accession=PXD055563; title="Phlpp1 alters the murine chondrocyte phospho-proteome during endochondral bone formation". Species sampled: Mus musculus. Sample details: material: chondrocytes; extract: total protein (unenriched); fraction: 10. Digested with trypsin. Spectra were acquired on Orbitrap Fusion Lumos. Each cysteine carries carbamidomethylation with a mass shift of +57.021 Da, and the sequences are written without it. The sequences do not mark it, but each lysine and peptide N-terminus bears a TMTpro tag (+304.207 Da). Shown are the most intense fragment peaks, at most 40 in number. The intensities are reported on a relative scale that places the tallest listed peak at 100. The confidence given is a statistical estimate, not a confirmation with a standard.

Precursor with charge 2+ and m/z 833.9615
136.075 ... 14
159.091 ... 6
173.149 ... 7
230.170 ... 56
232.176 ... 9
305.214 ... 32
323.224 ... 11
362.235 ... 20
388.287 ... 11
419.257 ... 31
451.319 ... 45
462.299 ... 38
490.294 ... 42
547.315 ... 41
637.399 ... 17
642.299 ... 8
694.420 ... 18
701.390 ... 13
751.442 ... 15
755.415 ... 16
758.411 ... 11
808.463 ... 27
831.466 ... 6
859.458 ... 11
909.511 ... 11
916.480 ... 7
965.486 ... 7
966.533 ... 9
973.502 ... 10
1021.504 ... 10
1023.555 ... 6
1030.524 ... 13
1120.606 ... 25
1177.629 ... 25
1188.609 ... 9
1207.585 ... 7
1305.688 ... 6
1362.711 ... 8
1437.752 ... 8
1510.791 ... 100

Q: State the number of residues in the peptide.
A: The peptide is 13 residues long.

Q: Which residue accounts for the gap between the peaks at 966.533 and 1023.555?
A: A difference of 57.022 is observed; it matches glycine (G), residue mass 57.021.

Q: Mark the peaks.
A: 451.319 [y1], 637.399 [y2], 694.420 [y3], 751.442 [y4], 808.463 [y5], 909.511 [y6], 966.533 [y7], 1023.555 [y8], 1120.606 [y9], 1177.629 [y10], 1305.688 [y12], 362.235 [b1], 419.257 [b2], 490.294 [b3], 547.315 [b4], 701.390 [b6], 758.411 [b7], 859.458 [b8], 916.480 [b9], 973.502 [b10], 1030.524 [b11], 462.299 [a3], 831.466 [a8], 159.091 [imm W], 305.214 [whole tag]

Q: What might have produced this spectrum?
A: GGAGPGGTGGGWK (prob. 99%)

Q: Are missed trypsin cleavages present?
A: There are none.